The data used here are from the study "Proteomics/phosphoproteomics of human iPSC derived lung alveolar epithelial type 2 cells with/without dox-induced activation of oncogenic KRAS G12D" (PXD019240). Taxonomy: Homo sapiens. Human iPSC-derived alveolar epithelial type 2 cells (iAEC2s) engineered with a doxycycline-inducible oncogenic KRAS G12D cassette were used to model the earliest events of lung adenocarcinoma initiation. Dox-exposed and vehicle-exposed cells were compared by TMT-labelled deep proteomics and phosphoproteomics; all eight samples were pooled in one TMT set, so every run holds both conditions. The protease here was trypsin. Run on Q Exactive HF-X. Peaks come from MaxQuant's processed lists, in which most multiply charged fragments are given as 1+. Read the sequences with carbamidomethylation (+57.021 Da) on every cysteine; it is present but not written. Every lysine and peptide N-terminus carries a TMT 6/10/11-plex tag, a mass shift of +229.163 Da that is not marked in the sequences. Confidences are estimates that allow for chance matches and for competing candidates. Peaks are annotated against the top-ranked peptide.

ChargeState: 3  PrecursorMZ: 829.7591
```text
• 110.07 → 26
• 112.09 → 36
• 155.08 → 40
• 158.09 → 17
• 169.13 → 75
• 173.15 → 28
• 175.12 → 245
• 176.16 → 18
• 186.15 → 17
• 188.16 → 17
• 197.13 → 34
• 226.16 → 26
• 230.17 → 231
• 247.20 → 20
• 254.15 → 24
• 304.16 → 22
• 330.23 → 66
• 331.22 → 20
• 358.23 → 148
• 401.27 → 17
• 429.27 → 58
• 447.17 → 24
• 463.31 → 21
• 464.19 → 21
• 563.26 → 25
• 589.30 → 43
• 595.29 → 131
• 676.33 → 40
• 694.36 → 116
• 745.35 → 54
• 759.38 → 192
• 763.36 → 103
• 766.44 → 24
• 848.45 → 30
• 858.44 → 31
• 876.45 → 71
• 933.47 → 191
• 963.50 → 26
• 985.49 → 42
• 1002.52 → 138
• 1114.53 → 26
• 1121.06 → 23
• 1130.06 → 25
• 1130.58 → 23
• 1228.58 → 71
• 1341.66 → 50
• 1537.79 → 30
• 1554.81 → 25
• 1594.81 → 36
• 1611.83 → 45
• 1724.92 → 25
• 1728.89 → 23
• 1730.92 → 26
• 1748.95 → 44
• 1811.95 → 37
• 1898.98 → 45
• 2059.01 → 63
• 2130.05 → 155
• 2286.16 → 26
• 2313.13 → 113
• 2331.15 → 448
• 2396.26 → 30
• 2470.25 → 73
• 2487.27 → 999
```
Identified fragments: 175.12 y1; 304.16 y2; 464.19 y3; 563.26 y4; 759.38 y6; 1002.52 y8; 1554.81 y13; 1611.83 y14; 1724.92 y15; 1811.95 y16; 1898.98 y17; 2059.01 y18; 2130.05 y19; 358.23 b1; 429.27 b2; 589.30 b3; 676.33 b4; 763.36 b5; 876.45 b6; 933.47 b7; 1728.89 b14; 158.09 y1-17; 447.17 y3-17; 985.49 y8-17; 1114.53 y9-17; 1228.58 y10-17; 1341.66 y11-17; 1537.79 y13-17; 1594.81 y14-17; 745.35 b5-18; 858.44 b6-18; 330.23 a1; 401.27 a2; 848.45 a6; 2487.27 parent; 155.08 int GP; 169.13 int PV-28; 197.13 int PV; 254.15 int GPV; 112.09 Imm-R-17; 230.17 cleaved tag
Likeliest peptide: QACSSLGPVLNESRPVVCER
Reliability: 0.99
Other candidates: none in contention
Modifications: only the fixed ones
Chemical formula: C100[13C]4H176N31[15N]O34S2
Calculated mass: 2486.2573 Da
Precursor error: -0.7 ppm
Bond coverage: 13 of 19
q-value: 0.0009
Source protein: E3 ubiquitin-protein ligase SH3RF1 (SH3RF1, Q7Z6J0)
Organism: Homo sapiens